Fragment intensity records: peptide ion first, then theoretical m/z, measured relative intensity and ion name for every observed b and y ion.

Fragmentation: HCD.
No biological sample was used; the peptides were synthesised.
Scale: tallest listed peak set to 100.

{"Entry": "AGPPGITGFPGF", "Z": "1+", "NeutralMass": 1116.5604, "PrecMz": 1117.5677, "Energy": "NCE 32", "mz": [166.086,226.119,320.160,323.171,380.193,467.229,493.277,594.325,625.298,651.346,798.414,892.456,952.489,989.509], "abundance": [11,30,95,7,26,16,45,19,5,16,66,26,12,100], "assignment": ["y1+","b3+","y3+","b4+","b5+","y4+","b6+","b7+","y6+","b8+","b9+","y9+","b11+","y10+"]}

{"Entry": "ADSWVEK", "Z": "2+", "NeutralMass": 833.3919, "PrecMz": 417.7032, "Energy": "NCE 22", "mz": [147.113,187.071,274.103,276.155,324.671,375.224,382.185,460.183,559.251,561.303,648.335,688.294,763.362], "abundance": [11,40,3,10,6,17,2,1,2,17,100,1,42], "assignment": ["y1+","b2+","b3+","y2+","y5++","y3+","y6++","b4+","b5+","y4+","y5+","b6+","y6+"]}

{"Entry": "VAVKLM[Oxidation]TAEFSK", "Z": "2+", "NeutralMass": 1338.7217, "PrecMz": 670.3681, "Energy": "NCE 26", "mz": [171.113,234.145,381.213,535.781,585.315,620.834,829.376,942.460,1070.555], "abundance": [25,25,25,75,100,50,25,75,25], "assignment": ["b2+","y2+","y3+","y9++","y10++","y11++","y7+","y8+","y9+"]}

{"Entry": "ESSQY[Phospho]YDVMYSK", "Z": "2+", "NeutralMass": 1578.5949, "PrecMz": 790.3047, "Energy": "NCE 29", "mz": [147.113,217.082,234.145,397.208,528.249,627.317,638.751,675.202,682.267,742.344,905.407,1148.437,1363.528], "abundance": [19,5,66,74,81,34,26,5,43,41,73,100,13], "assignment": ["y1+","b2+","y2+","y3+","y4+","y5+","y9++","b5+","y10++","y6+","y7+","y8+","y10+"]}

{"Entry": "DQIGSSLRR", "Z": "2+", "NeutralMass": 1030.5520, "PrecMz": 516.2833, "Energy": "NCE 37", "mz": [175.119,244.093,266.172,309.688,331.220,338.198,357.177,394.741,414.198,458.770,618.368,675.390,788.474,857.448], "abundance": [49,100,2,2,2,8,4,20,1,86,3,18,6,4], "assignment": ["y1+","b2+","y4++","y5++","y2+","y6++","b3+","y7++","b4+","y8++","y5+","y6+","y7+","b8+"]}

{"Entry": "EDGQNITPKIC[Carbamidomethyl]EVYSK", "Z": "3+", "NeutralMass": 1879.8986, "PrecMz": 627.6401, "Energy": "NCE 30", "mz": [147.113,199.108,234.145,245.077,397.208,496.277,513.768,562.294,612.818,625.319,669.360,726.382,785.350,790.411,818.922,876.435,898.434,1026.529,1123.582,1224.629], "abundance": [20,4,16,6,13,9,23,96,100,8,19,48,19,4,28,11,21,3,21,8], "assignment": ["y1+","y3++","y2+","b2+","y3+","y4+","y8++","y9++","y10++","y5+","y11++","y12++","y6+","y13++","y14++","y15++","y7+","y8+","y9+","y10+"]}